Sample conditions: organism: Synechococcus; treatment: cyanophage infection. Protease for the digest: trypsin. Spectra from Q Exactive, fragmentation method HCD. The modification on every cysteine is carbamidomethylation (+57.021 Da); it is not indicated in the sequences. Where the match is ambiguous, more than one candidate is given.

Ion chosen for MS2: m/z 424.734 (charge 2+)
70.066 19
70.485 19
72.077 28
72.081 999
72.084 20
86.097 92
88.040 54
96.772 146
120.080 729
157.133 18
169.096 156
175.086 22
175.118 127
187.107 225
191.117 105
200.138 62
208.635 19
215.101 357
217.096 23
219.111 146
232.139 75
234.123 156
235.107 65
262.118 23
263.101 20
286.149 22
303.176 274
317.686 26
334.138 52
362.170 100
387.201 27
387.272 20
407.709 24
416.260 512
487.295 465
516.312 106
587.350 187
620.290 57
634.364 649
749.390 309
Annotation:
175.118: y1
232.139: y2
303.176: y3
416.260: y4
208.635: y4(2+)
487.295: y5
634.364: y6
317.686: y6(2+)
749.390: y7
215.101: b2
362.170: b3
286.149: y3-17
187.107: a2
191.117: int. FA-28
219.111: int. FA
235.107: int. DF-28
263.101: int. DF
334.138: int. DFA
72.081: imm V
86.097: imm L/I
88.040: imm D
120.080: imm F
Matches: {"VDFALAGR": 0.99}
Modified residues: none; Cleavages seen: 7 of 7; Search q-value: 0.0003; Neutral mass: 847.453 Da; Residues whose order the peaks leave open: none